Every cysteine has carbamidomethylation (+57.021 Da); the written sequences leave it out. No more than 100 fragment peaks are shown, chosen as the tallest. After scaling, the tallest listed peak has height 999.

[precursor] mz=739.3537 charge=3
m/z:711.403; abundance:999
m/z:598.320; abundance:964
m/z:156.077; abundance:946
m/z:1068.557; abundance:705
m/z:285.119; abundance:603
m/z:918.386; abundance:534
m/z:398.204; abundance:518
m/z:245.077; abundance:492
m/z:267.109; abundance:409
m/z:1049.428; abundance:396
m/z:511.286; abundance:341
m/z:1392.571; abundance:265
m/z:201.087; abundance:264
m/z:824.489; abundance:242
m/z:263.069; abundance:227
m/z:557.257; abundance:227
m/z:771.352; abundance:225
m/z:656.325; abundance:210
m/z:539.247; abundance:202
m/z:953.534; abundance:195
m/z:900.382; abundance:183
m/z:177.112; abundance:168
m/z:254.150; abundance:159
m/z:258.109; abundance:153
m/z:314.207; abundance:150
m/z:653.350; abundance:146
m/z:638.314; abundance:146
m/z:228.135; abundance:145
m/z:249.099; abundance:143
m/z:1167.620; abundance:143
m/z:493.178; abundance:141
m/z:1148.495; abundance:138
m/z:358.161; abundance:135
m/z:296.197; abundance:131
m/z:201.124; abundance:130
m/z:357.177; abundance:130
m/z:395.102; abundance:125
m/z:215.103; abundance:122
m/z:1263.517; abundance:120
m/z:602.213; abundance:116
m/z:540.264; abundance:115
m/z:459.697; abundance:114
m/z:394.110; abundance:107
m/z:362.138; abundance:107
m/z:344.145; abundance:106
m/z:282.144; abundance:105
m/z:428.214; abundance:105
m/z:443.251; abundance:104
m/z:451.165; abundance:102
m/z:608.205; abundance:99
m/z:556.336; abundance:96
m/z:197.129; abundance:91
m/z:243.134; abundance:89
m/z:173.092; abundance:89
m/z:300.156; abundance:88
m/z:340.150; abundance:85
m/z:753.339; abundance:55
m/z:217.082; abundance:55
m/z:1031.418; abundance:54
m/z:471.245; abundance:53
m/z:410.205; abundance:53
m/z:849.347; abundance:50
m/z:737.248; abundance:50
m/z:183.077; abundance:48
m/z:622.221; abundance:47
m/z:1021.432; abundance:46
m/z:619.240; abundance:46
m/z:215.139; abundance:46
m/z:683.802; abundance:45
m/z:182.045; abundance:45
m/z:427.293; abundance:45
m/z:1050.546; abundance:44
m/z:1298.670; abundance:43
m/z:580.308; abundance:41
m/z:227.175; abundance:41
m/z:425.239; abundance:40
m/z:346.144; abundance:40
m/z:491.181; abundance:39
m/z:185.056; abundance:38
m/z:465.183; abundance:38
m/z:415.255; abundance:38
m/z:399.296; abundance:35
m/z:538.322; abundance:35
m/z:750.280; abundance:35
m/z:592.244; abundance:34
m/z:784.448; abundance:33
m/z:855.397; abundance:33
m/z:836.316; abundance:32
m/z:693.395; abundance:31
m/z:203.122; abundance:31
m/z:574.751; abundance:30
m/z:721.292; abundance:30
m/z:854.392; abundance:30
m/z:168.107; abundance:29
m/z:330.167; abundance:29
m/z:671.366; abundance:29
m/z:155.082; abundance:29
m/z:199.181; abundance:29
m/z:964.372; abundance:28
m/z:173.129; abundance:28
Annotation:
156.077,y1
173.092,a2
173.129,int(LS-CO)
183.077,b2-H2O
199.181,int(IL-CO)
201.087,b2
201.124,int(LS)
215.103,int(VD)
215.139,int(EI-CO)
217.082,int(DE-CO)
227.175,int(IL)
228.135,int(VQ)
243.134,int(EI)
245.077,int(DE)
258.109,int(QE)
263.069,int(DM[+15.9949])
267.109,y2-H2O
282.144,b3-H2O
285.119,y2
296.197,int(ILS-H2O)
300.156,b3
314.207,int(ILS)
340.150,int(DEI-H2O)
344.145,int(EVD)
346.144,int(MVD)
357.177,int(VQE)
358.161,int(DEI)
362.138,int(VDM[+15.9949])
394.110,int(DM[+15.9949]M)
398.204,y3
410.205,b4-H2O
427.293,int(ILSL)
428.214,b4
443.251,int(EILS)
471.245,int(DEIL)
491.181,int(EVDM[+15.9949])
493.178,int(VDM[+15.9949]M)
511.286,y4
539.247,b5-H2O
557.257,b5
580.308,y5-H2O
598.320,y5
638.314,b6-H2O
656.325,b6
693.395,y6-H2O
711.403,y6
753.339,b7-H2O
771.352,b7
824.489,y7
854.392,b8-CH4SO
900.382,b8-H2O
918.386,b8
953.534,y8
1021.432,a9
1031.418,b9-H2O
1049.428,b9
1050.546,y9-H2O
1068.557,y9
1148.495,b10
1167.620,y10
1263.517,b11
1298.670,y11
1392.571,b12
Candidate peptides: {"EAVQEVDM[+15.9949]MVDEILSLIEH": 0.99}
Modified residues: oxidation on M8; Calculated monoisotopic mass: 2215.0388 Da; Explained intensity: 84%; Organism: Cupriavidus necator

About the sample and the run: The sample analysed here came from Cupriavidus necator H16. Conditions of this sample: strain: H16 (DSM 428); genome: GCA_000009285.2; material: whole cells; setting: chemostat steady state; medium: minimal medium, ammonium limitation (fructose carbon source); dilution rate: 0.25 per hour. Proteins were digested with trypsin. The instrument was Q Exactive HF, and the fragmentation method was HCD.